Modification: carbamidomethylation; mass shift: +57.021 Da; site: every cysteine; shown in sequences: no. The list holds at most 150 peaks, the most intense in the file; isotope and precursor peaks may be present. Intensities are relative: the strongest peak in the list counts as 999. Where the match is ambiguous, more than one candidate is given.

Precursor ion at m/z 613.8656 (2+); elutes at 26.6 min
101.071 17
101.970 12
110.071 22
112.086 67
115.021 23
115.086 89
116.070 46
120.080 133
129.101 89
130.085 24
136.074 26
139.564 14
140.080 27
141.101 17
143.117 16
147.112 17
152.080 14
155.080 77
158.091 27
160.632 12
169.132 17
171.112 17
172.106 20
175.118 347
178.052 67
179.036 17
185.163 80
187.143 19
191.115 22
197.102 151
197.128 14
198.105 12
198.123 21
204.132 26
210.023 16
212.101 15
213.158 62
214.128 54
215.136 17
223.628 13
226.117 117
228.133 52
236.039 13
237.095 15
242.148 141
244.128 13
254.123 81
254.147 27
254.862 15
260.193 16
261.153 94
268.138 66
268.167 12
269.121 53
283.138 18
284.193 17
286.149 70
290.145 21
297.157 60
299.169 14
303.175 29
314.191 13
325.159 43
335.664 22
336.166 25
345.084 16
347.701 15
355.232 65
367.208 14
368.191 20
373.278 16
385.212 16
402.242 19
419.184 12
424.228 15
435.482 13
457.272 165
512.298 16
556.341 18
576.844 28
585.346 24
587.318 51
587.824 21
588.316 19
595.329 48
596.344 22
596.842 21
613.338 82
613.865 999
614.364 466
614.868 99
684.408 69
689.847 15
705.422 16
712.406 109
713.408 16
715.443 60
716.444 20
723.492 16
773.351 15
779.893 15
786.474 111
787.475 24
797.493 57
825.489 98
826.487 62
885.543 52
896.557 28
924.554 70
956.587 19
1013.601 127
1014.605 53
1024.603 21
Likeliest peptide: GRGAVATVLVQR (99%)
Molecular formula: C52H95N19O15 | Precursor mass error: -7.2 ppm | Matched intensity: 61% | Backbone bonds with an ion: 9 of 11 | From protein: Translation initiation factor IF-2 (infB, Q8CJQ8) | Protein positions: 719-730 | Observed mass: 1225.717 Da | Order not shown by the fragments: G1-R2, T7-V8
Peaks accounted for: y1 175.118 | y2 303.175 | y3 402.242 | y6 715.443 | y7 786.474 | y8 885.543 | y9 956.587 | y10 1013.601 | b2 214.128 | b6 512.298 | b8 712.406 | b9 825.489 | b10 924.554 | y1-NH3 158.091 | y2-NH3 286.149 | y3-NH3 385.212 | y11-NH3^2 576.844 | b2-NH3 197.102 | b3-NH3 254.123 | b4-NH3 325.159 | b5-NH3 424.228 | b7-H2O 595.329 | b8-H2O^2 347.701 | a8 684.408 | a9 797.493 | a10 896.557 | p^2 613.865 | internal-GAV 228.133 | internal-AVA 242.148 | internal-GAVA 299.169 | imm Q 101.071 | imm R-NH3 112.086 | b2-NH3 isotope 198.105 | p^2 isotope 614.364 | p^2 2nd isotope 614.868 | b8 isotope 713.408 | y6 isotope 716.444 | y7 isotope 787.475 | b9 isotope 826.487 | y10 isotope 1014.605

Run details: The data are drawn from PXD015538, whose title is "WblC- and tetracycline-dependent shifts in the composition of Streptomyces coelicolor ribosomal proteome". Species: Streptomyces coelicolor A3(2). Experimental condition: strain: A3(2); material: 70S ribosome fraction; genotype: wild type; treatment: untreated. Digestion of the proteins employed trypsin. The instrument in this experiment was Q Exactive; ions were fragmented by HCD.